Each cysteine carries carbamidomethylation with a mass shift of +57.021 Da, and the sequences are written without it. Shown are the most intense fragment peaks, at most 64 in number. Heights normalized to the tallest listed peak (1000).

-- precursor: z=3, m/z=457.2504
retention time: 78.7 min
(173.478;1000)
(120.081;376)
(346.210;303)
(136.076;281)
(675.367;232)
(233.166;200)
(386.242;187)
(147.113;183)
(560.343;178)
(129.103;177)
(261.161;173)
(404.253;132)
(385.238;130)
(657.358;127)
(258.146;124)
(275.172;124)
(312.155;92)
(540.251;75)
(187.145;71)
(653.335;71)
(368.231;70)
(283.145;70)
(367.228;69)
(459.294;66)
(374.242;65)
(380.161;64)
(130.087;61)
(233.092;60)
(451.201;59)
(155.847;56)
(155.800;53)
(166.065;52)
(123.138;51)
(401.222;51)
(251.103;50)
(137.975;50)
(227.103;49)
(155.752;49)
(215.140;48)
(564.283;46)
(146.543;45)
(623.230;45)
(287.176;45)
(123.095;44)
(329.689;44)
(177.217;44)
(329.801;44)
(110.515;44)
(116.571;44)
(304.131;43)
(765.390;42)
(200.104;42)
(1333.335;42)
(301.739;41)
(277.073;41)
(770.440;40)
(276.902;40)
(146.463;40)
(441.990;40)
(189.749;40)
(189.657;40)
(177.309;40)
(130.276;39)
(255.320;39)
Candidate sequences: {"IFYSALDTLAQK": "99%"}
Monoisotopic mass: 1368.7289 Da
Intensity explained: 42%
Bond coverage: 7 of 11
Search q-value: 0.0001
Species: Nitratidesulfovibrio vulgaris
Residues the ladder does not order: I1-F2, Y3-L6
Ions assigned: imm(F) = 120.081 | y1-H2O = 129.103 | y1-NH3 = 130.087 | imm(Y) = 136.076 | y1 = 147.113 | a2 = 233.166 | y2-NH3 = 258.146 | b2 = 261.161 | y2 = 275.172 | y3 = 346.210 | y4 = 459.294 | y5 = 560.343 | b5-H2O = 564.283 | y6-H2O = 657.358 | y6 = 675.367 | y7-H2O = 770.440

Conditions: In terms of species, the sample is from Nitratidesulfovibrio vulgaris str. Hildenborough. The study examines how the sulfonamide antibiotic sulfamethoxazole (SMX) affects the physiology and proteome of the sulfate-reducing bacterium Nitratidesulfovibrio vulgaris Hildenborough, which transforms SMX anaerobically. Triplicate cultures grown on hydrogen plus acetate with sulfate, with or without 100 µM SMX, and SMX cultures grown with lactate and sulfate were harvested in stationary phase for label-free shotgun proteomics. The sample: strain: Hildenborough DSM 644; material: whole cell pellet; treatment: no sulfamethoxazole; dose: 0 µM; medium: hydrogen, acetate, sulfate; time: day 31, late stationary phase; extract: tryptic digest of crude extract. The proteins had been digested by trypsin. Precursors were fragmented using HCD; instrument: Orbitrap Fusion.